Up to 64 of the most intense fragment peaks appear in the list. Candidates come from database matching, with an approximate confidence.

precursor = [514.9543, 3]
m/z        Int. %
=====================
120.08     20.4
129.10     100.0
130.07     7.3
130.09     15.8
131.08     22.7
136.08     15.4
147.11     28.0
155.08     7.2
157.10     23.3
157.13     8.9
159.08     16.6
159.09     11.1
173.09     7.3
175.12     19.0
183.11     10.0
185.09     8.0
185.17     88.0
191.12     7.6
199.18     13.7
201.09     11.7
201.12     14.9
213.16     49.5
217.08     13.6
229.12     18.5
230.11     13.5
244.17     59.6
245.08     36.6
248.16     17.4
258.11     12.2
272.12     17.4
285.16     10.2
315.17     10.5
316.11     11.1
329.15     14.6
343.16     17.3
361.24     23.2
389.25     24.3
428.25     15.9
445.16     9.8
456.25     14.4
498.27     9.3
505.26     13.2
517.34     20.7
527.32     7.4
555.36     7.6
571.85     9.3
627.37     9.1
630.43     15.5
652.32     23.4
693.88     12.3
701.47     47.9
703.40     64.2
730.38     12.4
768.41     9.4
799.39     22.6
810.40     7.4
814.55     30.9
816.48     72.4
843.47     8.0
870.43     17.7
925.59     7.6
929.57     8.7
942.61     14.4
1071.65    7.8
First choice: (carb)-LDEAEQLALKGGKK
Match confidence: tentative, 50%
Runners-up: (carb)-LDEAEQIALKGGKK [tentative, 50%]
Mass alone cannot separate the I and L versions.
Measured neutral mass: 1541.841 Da
What each peak is, taking the likeliest candidate: 129.10 a(1), 130.09 y(1)-NH3, 147.11 y(1), 157.10 b(1), 272.12 b(2), 316.11 internal-DEA, 329.15 internal-AEQ, 389.25 y(4), 445.16 internal-DEAE, 527.32 y(10)-H2O^2, 571.85 y(11)^2, 627.37 y(12)-H2O^2, 630.43 y(6), 693.88 y(13)^2, 701.47 y(7), 814.55 y(8), 925.59 y(9)-NH3, 942.61 y(9), 1071.65 y(10)

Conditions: Origin (species): Homo sapiens. The sample: clinical group: histologically normal; time: fetal; material: heart; extract: basic reversed-phase peptide fractionation; method: basic reversed-phase fractionation, LTQ Orbitrap Elite; fraction: 23. Proteolytic enzyme: trypsin. The fragments were produced by HCD.